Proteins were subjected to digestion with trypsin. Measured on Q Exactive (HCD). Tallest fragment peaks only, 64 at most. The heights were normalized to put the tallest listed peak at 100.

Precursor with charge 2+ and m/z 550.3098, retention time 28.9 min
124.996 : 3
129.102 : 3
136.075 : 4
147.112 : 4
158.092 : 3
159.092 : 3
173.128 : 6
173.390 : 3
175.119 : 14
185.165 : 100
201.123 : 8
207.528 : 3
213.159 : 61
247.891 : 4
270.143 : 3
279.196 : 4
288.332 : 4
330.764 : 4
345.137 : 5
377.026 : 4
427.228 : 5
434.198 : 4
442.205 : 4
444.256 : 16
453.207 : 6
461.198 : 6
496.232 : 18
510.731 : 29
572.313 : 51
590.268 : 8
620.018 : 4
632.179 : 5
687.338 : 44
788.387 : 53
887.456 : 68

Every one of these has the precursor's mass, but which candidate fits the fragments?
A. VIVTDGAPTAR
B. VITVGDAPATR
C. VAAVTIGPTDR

VIVTDGAPTAR, choice A. Matched b and y ions per candidate: 7 for A, 5 for B and 1 for C.

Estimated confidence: confident, 99%
Assignments:
- 158.092: y1-NH3
- 173.128: int VT-CO
- 175.119: y1
- 185.165: a2
- 201.123: int VT
- 213.159: b2
- 270.143: int APT
- 345.137: int TDGA
- 427.228: y4-NH3
- 444.256: y4
- 572.313: y6
- 687.338: y7
- 788.387: y8
- 887.456: y9